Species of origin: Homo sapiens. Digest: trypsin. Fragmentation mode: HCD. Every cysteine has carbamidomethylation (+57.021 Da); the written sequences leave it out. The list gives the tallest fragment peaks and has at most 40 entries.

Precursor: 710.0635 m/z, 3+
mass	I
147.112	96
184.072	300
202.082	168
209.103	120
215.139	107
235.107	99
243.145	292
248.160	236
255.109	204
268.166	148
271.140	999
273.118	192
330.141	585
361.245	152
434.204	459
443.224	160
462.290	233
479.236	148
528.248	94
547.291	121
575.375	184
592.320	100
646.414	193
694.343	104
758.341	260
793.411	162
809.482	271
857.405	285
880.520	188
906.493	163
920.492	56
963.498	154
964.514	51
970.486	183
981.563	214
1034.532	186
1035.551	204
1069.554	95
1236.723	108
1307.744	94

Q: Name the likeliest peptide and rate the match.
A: (carb)-ASAGLLGAHAAAITAYALTLTK
Match confidence: 0.99

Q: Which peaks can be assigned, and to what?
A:
| m/z | ion |
|---|---|
| 147.112 | y1 |
| 248.160 | y2 |
| 361.245 | y3 |
| 462.290 | y4 |
| 575.375 | y5 |
| 646.414 | y6 |
| 809.482 | y7 |
| 880.520 | y8 |
| 981.563 | y9 |
| 1236.723 | y12 |
| 1307.744 | y13 |
| 202.082 | b2 |
| 273.118 | b3 |
| 330.141 | b4 |
| 443.224 | b5 |
| 963.498 | b11 |
| 1034.532 | b12 |
| 184.072 | b2-H2O |
| 255.109 | b3-H2O |
| 209.103 | int(AH) |
| 215.139 | int(IT) |
| 235.107 | int(AY) |

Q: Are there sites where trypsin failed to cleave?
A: Missed sites: 0.

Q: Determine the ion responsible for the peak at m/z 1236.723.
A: The ion y12 accounts for m/z 1236.723: the last 12 residues (AAITAYALTLTK), charge 1+.

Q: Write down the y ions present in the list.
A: y1, y2, y3, y4, y5, y6, y7, y8, y9, y12 and y13.